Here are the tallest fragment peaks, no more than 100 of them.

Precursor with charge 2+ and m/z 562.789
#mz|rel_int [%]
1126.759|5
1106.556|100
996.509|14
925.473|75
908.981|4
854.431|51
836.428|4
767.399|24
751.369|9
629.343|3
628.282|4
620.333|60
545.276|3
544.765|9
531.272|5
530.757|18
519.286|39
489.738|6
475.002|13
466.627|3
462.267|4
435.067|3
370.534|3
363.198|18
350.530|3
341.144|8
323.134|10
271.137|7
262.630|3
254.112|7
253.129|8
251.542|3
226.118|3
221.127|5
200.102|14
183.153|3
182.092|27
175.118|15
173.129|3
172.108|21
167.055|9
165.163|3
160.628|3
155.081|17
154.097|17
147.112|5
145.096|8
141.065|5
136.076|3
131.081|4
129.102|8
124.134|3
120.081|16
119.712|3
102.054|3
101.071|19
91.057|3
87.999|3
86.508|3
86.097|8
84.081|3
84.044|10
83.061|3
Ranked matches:
- QAASFTGVSTR, probability 0.99
Mods: none
Intensity explained: 57%
Cleavages seen: 9 of 10
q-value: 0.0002
Peak labels:
- 175.118: y1
- 363.198: y3
- 462.267: y4
- 519.286: y5
- 620.333: y6
- 767.399: y7
- 854.431: y8
- 925.473: y9
- 996.509: y10
- 200.102: b2
- 271.137: b3
- 836.428: y8-H2O
- 182.092: b2-H2O
- 253.129: b3-H2O
- 254.112: b3-NH3
- 341.144: b4-NH3
- 101.071: a1
- 172.108: a2
- 84.044: imm(Q-NH3)
- 120.081: imm(F)

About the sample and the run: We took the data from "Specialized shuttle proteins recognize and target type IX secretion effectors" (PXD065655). The sample was taken from Flavobacterium johnsoniae. The sample: strain: CJ1827 (streptomycin-resistant derivative of ATCC 17061); material: cell lysate; medium: Casitone Yeast Extract (CYE); extract: anti-GFP co-immunoprecipitation after DSSO cross-linking. Proteins were subjected to digestion with trypsin. The peptides were measured on Q Exactive Plus. Fragment peaks have been charge-reduced to 1+ wherever their charge could be determined.